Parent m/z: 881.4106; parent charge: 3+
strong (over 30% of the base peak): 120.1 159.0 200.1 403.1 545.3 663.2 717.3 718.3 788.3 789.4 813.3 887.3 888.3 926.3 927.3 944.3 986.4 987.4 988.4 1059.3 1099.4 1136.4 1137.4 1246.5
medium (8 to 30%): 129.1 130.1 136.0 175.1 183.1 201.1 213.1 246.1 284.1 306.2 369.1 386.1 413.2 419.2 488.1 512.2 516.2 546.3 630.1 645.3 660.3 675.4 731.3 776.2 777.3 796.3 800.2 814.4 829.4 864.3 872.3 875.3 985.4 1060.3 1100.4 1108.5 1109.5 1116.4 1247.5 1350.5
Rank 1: RPDSIEDLPIWNFDGSSTAQAEGH (0.99)
Modifications: none; Formula: C114H168N32O41; Calculated monoisotopic mass: 2641.2045 Da; Precursor error: +2.1 ppm; Share of listed intensity explained: 35%; Bond coverage: 11 of 23; Precursor neutral mass: 2641.210 Da; Residues the ladder does not order: R1-D3, S4-D7, W11-F13, S17-Q20, A21-E22, G23-H24
Ion assignments: 120.1 = imm. F | 129.1 = a1 | 159.0 = imm. W | 213.1 = y2 | 369.1 = b3 | 413.2 = y4 | 512.2 = b9^2+ | 796.3 = b7-NH3 | 800.2 = y8 | 813.3 = b7 | 814.4 = b7 isotope | 875.3 = precursor-H2O^3+ | 887.3 = y9 | 888.3 = y9 isotope | 926.3 = b8 | 927.3 = b8 isotope | 944.3 = y10 | 1059.3 = y11 | 1060.3 = y11 isotope | 1136.4 = b10

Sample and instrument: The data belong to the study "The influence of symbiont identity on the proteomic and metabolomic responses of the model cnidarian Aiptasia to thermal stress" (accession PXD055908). The sample was prepared from Exaiptasia diaphana. Enzyme used for proteolysis: trypsin. MS/MS on Orbitrap Fusion Lumos, fragmentation by HCD. Fragment m/z values are accurate only to about 0.5.